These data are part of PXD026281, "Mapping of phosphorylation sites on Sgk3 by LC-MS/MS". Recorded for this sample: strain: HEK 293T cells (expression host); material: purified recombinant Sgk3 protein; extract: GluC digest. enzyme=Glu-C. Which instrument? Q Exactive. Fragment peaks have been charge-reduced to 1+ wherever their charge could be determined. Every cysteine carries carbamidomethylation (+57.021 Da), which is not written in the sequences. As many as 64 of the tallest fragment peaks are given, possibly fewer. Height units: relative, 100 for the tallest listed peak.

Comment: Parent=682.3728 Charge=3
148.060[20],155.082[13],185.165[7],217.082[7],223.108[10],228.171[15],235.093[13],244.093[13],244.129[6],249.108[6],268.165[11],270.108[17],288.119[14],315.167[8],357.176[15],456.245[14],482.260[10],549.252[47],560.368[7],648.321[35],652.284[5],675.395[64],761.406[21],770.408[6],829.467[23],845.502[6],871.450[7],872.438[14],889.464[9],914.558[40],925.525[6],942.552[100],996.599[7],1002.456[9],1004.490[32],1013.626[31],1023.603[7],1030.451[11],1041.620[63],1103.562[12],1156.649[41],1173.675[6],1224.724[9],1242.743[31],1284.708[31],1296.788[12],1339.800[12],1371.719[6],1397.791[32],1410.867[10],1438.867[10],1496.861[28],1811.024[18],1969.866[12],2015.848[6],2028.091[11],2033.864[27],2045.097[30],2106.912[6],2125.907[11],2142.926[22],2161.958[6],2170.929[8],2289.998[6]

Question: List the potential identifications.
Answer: KRFKDPGLVDQLVKADSE, probability 99%

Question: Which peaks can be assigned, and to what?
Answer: y1 = 148.060, int(PG) = 155.082, y2-H2O = 217.082, int(VK) = 228.171, y2 = 235.093, int(DQ) = 244.093, int(KD) = 244.129, int(PGL) = 268.165, int(DPG) = 270.108, int(KAD) = 315.167, int(DQL) = 357.176, int(LVDQ) = 456.245, int(PGLVD) = 482.260, y5 = 549.252, b4 = 560.368, y6 = 648.321, b5 = 675.395, y7 = 761.406, b7 = 829.467, y8-H2O = 871.450, y8-NH3 = 872.438, y8 = 889.464, a8 = 914.558, b8-NH3 = 925.525, b8 = 942.552, y9 = 1004.490, a9 = 1013.626, b9-H2O = 1023.603, b9 = 1041.620, y10 = 1103.562, b10 = 1156.649, b11 = 1284.708, b12 = 1397.791, b13 = 1496.861, b16 = 1811.024, precursor = 2045.097

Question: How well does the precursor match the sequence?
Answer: Taking 682.3724 as the calculated m/z, the error equals +0.6 ppm.

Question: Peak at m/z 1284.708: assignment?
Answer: The peak at m/z 1284.708 is assigned to b11, which represents the first 11 residues (KRFKDPGLVDQ), charge 1+.